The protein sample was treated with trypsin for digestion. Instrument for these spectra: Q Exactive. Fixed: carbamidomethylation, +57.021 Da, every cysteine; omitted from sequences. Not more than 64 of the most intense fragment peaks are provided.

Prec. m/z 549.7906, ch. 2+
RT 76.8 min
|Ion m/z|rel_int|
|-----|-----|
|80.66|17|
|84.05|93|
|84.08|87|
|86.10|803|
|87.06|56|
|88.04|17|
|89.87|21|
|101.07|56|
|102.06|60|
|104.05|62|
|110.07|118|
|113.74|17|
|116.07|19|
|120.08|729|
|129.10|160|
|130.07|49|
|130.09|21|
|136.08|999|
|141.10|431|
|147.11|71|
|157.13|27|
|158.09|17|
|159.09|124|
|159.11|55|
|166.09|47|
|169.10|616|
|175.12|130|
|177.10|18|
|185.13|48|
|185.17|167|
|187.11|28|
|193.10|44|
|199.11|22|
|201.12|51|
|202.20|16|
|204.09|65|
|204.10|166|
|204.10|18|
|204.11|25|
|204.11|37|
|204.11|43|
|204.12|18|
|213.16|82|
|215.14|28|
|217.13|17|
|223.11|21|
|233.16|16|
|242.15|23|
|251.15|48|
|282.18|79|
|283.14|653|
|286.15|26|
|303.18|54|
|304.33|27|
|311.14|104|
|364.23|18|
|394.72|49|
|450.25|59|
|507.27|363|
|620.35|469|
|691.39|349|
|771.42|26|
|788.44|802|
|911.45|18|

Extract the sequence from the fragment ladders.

The precursor at m/z 549.7906, charge 2+, has a neutral mass of 1097.567 Da.

Take water plus a proton (19.018) as the start and read the y series from the C-terminus:
y1 175.12: +156.10 = R
y 303.18: +128.06 = a gap consistent with Q, or A + G
y 450.25: +147.07 = F
y 507.27: +57.02 = G
y 620.35: +113.08 = L/I
y 691.39: +71.04 = A
y 788.44: +97.05 = P
From the last y ion up to MH+: 310.13 = a gap consistent with F + Y

Together the steps give (310.13 Da)PALGF(128.06 Da)R, with each open stretch written as its mass. Each L may be isoleucine.

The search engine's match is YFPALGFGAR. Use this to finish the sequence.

Gap 310.13 -> YF (310.132)
Gap 128.06 -> GA (128.059)
Whole peptide: calculated 1097.566 Da, measured 1097.567.

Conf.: 0.99
Fragment assignments:
| m/z | ion |
|---|---|
| 175.12 | y1 |
| 303.18 | y3 |
| 450.25 | y4 |
| 507.27 | y5 |
| 620.35 | y6 |
| 691.39 | y7 |
| 788.44 | y8 |
| 394.72 | y8^2+ |
| 311.14 | b2 |
| 158.09 | y1-17 |
| 286.15 | y3-17 |
| 771.42 | y8-17 |
| 283.14 | a2 |
| 141.10 | internal PA-28 |
| 157.13 | internal AL-28 |
| 169.10 | internal PA |
| 185.13 | internal AL |
| 242.15 | internal ALG |
| 282.18 | internal PAL |
| 86.10 | Imm-L/I |
| 120.08 | Imm-F |
| 136.08 | Imm-Y |